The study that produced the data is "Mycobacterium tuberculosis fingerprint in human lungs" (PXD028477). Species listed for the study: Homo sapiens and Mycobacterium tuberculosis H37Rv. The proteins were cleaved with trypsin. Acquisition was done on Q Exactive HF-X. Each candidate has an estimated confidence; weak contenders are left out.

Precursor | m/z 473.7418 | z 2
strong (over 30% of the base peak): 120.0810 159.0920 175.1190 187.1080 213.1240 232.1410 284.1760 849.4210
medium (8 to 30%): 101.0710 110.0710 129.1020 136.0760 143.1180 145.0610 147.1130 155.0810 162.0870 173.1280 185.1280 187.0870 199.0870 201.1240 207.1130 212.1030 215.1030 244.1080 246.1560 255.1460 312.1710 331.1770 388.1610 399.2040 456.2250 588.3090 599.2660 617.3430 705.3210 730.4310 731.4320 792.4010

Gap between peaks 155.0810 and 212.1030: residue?
Spacing 57.0220 -> glycine (G), residue mass 57.0215.

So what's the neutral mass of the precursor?
The value is 945.469 Da, the product of (m/z − 1.00728) and 2.

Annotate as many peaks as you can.
175.1190,y1 +R
232.1410,y2 +G
588.3090,y6
792.4010,y8 +GF
849.4210,y9 +G
155.0810,b2 +PG
212.1030,b3 +G
120.0810,imm(F)

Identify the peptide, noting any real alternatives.
PGGFGALDGR
ID confidence: 0.99

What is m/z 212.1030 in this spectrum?
The identity of the m/z 212.1030 peak is b3: the first 3 residues (PGG), charge 1+.